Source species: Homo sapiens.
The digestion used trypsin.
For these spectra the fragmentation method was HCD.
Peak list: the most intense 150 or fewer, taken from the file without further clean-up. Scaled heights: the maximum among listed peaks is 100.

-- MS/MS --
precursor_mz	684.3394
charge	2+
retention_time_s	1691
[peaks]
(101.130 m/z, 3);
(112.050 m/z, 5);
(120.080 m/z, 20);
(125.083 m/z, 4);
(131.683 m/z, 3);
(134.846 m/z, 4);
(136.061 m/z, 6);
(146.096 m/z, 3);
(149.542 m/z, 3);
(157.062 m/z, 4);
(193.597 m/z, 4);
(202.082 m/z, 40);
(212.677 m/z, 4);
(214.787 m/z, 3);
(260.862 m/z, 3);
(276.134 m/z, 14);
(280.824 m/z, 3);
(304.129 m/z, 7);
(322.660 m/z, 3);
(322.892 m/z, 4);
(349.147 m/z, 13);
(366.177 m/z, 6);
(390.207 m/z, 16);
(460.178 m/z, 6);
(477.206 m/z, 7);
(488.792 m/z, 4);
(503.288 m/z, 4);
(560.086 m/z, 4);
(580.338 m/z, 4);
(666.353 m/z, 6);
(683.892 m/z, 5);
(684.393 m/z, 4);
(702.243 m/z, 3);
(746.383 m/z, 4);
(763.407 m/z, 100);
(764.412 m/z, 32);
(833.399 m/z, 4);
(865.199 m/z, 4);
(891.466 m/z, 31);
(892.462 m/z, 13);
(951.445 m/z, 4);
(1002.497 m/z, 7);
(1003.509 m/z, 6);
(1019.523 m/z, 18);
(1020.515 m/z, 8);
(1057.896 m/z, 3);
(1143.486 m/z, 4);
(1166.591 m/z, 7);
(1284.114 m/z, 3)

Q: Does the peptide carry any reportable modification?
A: No modification to report.

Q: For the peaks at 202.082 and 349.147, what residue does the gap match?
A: Peak-to-peak difference 147.065; matches phenylalanine (F), residue mass 147.068.

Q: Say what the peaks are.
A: 390.21 (y3 +TNR), 503.29 (y4 +I), 666.35 (y5 +Y), 763.41 (y6 +P), 891.47 (y7 +Q), 1019.52 (y8 +Q), 1166.59 (y9 +F), 202.08 (b2 +SN), 349.15 (b3 +F), 477.21 (b4 +Q), 746.38 (y6-NH3), 1002.50 (y8-NH3), 460.18 (b4-NH3), 276.13 (internal-FQ), 120.08 (immonium F), 764.41 (y6 M+1), 892.46 (y7 M+1), 1003.51 (y8-NH3 M+1)

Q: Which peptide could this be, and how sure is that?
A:
1. SNFQQPYITNR (prob. 99%)

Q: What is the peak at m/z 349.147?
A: m/z 349.147 = b3; the first 3 residues (SNF), charge 1+.

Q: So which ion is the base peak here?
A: That's y6 at m/z 763.407, in other words the last 6 residues (PYITNR), charge 1+.

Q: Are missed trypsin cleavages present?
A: No missed sites.

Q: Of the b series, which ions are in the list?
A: b2, b3 and b4.